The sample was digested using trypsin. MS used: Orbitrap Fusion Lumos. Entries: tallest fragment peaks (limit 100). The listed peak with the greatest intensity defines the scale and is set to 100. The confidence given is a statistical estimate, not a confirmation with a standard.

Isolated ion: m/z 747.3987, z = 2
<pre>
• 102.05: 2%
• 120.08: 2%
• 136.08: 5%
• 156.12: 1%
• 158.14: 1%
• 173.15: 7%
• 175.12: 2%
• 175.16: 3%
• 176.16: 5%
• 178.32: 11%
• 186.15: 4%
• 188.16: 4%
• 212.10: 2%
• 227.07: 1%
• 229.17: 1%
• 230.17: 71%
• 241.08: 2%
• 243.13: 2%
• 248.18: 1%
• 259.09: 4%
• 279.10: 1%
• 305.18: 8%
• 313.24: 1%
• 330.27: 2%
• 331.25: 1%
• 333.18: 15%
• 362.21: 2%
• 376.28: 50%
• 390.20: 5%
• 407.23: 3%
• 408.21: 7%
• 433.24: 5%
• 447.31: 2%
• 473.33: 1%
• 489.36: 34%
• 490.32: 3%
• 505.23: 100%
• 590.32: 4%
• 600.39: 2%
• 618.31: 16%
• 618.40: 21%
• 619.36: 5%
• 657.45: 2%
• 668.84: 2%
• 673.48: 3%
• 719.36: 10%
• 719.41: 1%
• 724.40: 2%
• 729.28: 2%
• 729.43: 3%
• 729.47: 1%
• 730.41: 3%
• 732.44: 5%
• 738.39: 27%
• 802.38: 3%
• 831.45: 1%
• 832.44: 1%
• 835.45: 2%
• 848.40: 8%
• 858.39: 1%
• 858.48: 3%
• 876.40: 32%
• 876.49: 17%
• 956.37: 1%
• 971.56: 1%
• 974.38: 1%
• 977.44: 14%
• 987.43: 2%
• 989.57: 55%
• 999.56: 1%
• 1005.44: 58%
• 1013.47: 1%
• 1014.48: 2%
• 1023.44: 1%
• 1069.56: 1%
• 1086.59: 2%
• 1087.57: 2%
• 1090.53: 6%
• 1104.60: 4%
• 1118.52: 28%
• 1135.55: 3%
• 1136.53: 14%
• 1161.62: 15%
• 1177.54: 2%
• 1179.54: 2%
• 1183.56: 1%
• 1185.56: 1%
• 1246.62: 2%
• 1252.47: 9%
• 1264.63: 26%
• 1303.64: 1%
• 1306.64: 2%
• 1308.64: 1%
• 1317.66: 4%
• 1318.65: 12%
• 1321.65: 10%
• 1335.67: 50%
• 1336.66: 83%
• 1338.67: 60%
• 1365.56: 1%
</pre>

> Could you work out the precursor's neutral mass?
Multiplying (m/z − 1.00728) by 2 gives a neutral mass of 1492.783 Da.

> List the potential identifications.
[TMT6plex]-CGDLEEELK[TMT6plex]
How sure: 0.99

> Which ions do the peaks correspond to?
b3	505.23
whole tag	230.17
b7	1005.44
y6	989.57
y1	376.28
y2	489.36
b6	876.40
b8	1118.52
precursor-H2O(2+)	738.39
y3	618.40
y5	876.49
b4	618.31
b1	333.18
y8	1161.62
a7	977.44
a6	848.40
a1	305.18
a8	1090.53
b2	390.20
y7	1104.60
internal-EE	259.09
a4	590.32
y4-H2O	729.43
y5-H2O	858.48
y3-H2O	600.39
imm E	102.05
y7-NH3	1087.57
y7-H2O	1086.59
a2	362.21
b7-H2O	987.43
internal-LE	243.13
internal-EE-H2O	241.08
b6-H2O	858.39
y6-H2O	971.56

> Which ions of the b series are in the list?
b1, b2, b3, b4, b6, b7 and b8.

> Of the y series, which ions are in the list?
y1, y2, y3, y5, y6, y7 and y8.

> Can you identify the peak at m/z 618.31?
m/z 618.31, ion b4, the first 4 residues (CGDL), charge 1+.

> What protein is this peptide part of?
Tropomyosin beta chain (Tpm2, P58774), residues 190 to 198 (other genes whose proteins hold it: 1).